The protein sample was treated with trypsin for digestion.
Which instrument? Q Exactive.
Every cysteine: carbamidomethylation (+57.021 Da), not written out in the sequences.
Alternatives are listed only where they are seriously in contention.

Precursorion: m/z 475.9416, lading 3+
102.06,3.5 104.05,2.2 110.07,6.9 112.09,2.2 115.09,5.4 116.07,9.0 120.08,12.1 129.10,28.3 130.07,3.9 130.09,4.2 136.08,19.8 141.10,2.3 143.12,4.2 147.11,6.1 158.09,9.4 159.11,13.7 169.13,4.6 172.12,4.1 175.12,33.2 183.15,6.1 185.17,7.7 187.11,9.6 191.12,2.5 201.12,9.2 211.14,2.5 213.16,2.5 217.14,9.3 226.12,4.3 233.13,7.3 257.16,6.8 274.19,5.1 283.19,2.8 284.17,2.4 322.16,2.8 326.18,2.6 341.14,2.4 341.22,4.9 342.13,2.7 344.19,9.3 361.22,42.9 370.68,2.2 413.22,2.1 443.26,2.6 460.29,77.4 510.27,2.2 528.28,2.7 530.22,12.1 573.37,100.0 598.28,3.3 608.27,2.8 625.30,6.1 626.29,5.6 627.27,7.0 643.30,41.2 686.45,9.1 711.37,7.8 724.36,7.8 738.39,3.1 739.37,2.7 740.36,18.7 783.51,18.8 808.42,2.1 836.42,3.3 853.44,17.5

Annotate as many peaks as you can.
y1 at 175.12 | y2 at 274.19 | y3 at 361.22 | y4 at 460.29 | y5 at 573.37 | y6 at 686.45 | y7 at 783.51 | b5 at 528.28 | b6 at 643.30 | b6++ at 322.16 | b7 at 740.36 | b7++ at 370.68 | b8 at 853.44 | y1-NH3 at 158.09 | y2-NH3 at 257.16 | y3-NH3 at 344.19 | y4-NH3 at 443.26 | b5-H2O at 510.27 | b6-H2O at 625.30 | b8-NH3 at 836.42 | a2 at 143.12 | int VS-CO at 159.11 | int PL-CO at 183.15 | int LV-CO at 185.17 | int VS at 187.11 | int PL at 211.14 | int LV at 213.16 | immonium R-NH3 at 112.09

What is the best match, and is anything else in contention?
  LGDKNDPLLVSVR: 99%